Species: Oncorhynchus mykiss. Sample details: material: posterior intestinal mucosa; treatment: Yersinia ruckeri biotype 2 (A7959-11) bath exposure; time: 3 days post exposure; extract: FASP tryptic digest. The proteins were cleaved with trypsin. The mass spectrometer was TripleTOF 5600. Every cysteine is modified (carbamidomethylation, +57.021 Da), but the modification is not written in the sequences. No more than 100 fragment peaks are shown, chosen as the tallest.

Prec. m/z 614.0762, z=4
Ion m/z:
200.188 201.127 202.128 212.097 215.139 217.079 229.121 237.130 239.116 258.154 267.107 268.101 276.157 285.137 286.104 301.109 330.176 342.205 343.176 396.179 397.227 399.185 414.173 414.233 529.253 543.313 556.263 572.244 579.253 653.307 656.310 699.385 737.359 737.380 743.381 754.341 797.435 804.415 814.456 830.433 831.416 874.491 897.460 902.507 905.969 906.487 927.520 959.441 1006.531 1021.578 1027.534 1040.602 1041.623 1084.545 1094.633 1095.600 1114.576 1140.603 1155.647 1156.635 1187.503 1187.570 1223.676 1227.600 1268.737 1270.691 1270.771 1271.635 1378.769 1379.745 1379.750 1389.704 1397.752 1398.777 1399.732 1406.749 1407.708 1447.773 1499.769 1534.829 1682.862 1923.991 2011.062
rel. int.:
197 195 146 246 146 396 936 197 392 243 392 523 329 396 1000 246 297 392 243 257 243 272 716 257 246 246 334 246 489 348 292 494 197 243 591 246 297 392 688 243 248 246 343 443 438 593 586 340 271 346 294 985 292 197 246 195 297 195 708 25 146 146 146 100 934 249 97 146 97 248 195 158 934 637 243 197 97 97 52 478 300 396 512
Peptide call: ILDTSIEFHELDLLDRPGLEK
Reliability: firm, 99%
Modifications: none; Molecular formula: C110H177N27O36; Monoisotopic mass: 2452.2850 Da; Order not shown by the fragments: I1-D3, E7-F8, D15-R16, P17-L19, E20-K21
Peak assignments: 276.157 (y2), 543.313 (y5), 814.456 (y7), 927.520 (y8), 1040.602 (y9), 1155.647 (y10), 1268.737 (y11), 1397.752 (y12), 699.385 (y12 2+), 1534.829 (y13), 905.969 (y15 2+), 1923.991 (y16), 2011.062 (y17), 342.205 (b3), 1379.750 (y12-H2O), 897.460 (y15-NH3 2+)